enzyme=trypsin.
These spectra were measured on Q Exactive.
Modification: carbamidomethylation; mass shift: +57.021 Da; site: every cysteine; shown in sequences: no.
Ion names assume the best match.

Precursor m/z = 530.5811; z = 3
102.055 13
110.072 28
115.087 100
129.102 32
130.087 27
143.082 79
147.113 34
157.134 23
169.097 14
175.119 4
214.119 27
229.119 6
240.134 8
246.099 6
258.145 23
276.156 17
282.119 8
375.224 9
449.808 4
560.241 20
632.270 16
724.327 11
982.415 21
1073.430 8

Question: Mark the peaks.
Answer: 147.113 (y1 +K) | 276.156 (y2 +E) | 375.224 (y3 +V) | 982.415 (y9) | 560.241 (y10(2+) +H) | 632.270 (y12(2+) +GS) | 724.327 (y14(2+) +AL) | 143.082 (b2 +AA) | 214.119 (b3 +A) | 129.102 (y1-H2O) | 130.087 (y1-NH3) | 258.145 (y2-H2O) | 115.087 (a2) | 229.119 (int EV) | 282.119 (int GSH) | 102.055 (E immonium) | 110.072 (H immonium)

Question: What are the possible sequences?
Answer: AAALGSHGSCSSEVEK [very high, 99%]

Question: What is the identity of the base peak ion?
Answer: m/z 115.087 corresponds to a2, i.e. the first 2 residues (AA), charge 1+, minus CO.

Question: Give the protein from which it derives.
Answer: V-type proton ATPase subunit G (ATP6V1G1, A0A3Q2IGG6), residues 71 to 86.